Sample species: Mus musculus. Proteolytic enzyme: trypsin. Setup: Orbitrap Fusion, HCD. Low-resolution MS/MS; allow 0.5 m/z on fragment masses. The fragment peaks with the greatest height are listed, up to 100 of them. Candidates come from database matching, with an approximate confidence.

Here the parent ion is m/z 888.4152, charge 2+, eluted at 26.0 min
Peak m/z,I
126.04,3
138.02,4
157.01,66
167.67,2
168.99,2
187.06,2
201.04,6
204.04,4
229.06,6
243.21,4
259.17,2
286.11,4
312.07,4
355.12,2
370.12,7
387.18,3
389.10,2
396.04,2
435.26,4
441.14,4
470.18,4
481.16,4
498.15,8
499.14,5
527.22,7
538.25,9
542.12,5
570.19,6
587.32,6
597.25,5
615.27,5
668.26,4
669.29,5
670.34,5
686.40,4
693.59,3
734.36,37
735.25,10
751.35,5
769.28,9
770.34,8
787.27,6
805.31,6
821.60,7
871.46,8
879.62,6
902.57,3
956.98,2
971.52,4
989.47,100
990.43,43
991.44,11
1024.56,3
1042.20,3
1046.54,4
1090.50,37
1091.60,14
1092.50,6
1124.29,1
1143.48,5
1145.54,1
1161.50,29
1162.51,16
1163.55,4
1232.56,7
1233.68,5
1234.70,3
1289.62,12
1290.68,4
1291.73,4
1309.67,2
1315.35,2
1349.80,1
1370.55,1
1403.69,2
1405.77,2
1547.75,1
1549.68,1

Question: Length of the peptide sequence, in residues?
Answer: The peptide has 20 residues.

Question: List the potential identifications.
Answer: VEGSNGAATPSAPVCGSGSK
Estimated probability: 0.99
Alternatives: none in contention

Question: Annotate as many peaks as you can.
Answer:
a2: 201.04
b2: 229.06
b3: 286.11
b4-18: 355.12
y5: 435.26
b5-17: 470.18
b6-17: 527.22
y6: 538.25
a7: 587.32
b7-18: 597.25
b7: 615.27
b8-18: 668.26
b8-17: 669.29
b8: 686.40
y8: 734.36
y8 M+1: 735.25
b9-18: 769.28
y9: 805.31
y11: 989.47
y11 M+1: 990.43
b12-18: 1024.56
y12: 1090.50
y12 M+1: 1091.60
y13-18: 1143.48
y13: 1161.50
y13 M+1: 1162.51
y14: 1232.56
y14 M+1: 1233.68
y15: 1289.62
y15 M+1: 1290.68
y16: 1403.69

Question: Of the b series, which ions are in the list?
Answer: b2, b3, b7 and b8.

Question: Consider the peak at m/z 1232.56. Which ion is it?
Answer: That's y14 at m/z 1232.56, in other words the last 14 residues (AATPSAPVCGSGSK), charge 1+.

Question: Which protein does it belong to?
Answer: SRC kinase signaling inhibitor 1 (Srcin1, Q9QWI6), residues 667 to 686.